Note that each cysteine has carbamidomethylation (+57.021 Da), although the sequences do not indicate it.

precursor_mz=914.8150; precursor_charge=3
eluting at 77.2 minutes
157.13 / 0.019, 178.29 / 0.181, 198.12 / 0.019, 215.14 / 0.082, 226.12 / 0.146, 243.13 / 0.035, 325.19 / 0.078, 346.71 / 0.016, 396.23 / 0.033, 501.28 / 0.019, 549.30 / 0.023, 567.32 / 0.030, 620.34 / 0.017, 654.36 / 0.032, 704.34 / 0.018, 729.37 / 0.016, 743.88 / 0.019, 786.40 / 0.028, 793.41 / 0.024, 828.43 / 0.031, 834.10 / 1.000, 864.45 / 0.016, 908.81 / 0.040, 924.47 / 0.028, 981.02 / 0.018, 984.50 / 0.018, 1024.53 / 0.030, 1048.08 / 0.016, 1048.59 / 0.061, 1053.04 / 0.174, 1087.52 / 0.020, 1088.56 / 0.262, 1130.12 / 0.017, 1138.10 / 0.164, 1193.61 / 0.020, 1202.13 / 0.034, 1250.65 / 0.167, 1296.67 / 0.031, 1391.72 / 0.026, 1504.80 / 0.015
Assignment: EIPQVAGSLE[+14.0157]EALNELDLDREFLK
Confidence: unlikely
Other candidates: EIPQVAGSLEE[+14.0157]ALNELDLDREFLK [unlikely]
The fragments leave the site open.
Peak labels, assuming the first:
- y(22)³⁺, 834.10
- y(19)²⁺, 1088.56
- y(18)²⁺, 1053.04
- y(22)²⁺, 1250.65
- y(20)²⁺, 1138.10
- a(2), 215.14
- internal PQV, 325.19
- parent-H2O³⁺, 908.81
- b(2), 243.13
- y(21)²⁺, 1202.13
- internal PQVA, 396.23
- y(17)²⁺, 1024.53
- b(5), 567.32
- y(15)²⁺, 924.47
- y(11), 1391.72
- b(5)-H2O, 549.30
- y(21)-NH3²⁺, 1193.61
- y(16)²⁺, 981.02
- b(6)-H2O, 620.34
- y(5)²⁺, 346.71
- y(12), 1504.80

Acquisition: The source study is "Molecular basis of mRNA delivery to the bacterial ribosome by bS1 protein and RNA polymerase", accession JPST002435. The biological material was derived from Escherichia coli. Experimental condition: fraction: peptide SEC fraction 6. For digestion, trypsin was used. Instrument = Orbitrap Fusion Lumos; fragmentation = HCD.